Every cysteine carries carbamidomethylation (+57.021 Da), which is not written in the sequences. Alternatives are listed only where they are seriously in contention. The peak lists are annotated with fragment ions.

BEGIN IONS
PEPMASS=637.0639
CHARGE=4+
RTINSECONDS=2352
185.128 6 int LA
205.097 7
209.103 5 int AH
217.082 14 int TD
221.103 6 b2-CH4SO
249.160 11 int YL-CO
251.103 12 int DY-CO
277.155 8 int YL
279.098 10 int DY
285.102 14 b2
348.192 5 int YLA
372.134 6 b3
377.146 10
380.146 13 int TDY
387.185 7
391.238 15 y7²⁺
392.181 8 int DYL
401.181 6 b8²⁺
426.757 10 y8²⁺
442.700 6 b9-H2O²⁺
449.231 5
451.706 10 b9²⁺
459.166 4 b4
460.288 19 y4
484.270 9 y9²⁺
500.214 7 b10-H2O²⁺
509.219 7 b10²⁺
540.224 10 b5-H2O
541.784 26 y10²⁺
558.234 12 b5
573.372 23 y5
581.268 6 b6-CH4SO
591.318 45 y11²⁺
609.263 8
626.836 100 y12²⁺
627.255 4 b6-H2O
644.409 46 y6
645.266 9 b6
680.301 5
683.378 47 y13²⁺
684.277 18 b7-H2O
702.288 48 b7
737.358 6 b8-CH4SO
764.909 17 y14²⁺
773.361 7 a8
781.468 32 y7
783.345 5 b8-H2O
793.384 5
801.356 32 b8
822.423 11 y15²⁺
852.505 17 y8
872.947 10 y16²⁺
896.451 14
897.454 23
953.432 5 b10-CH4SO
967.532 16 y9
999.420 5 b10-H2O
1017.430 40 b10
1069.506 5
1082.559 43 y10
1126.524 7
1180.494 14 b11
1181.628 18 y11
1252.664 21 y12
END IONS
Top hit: M[Oxidation]HSSVSGVTDYLAVDDAHAITLAR
Certainty: 99%
Monoisotopic mass: 2544.2279 Da; Precursor error: -0.5 ppm; Intensity explained: 90%; Bond coverage: 19 of 23; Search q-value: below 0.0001; Residues the ladder does not order: M1-H2, T21-R24

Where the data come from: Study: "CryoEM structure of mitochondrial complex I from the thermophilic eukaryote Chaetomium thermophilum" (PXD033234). The origin of the sample is Thermochaetoides thermophila. Recorded for this sample: material: purified mitochondrial complex I. Proteins were digested with trypsin. How were the spectra acquired? On Orbitrap Fusion Lumos, using HCD.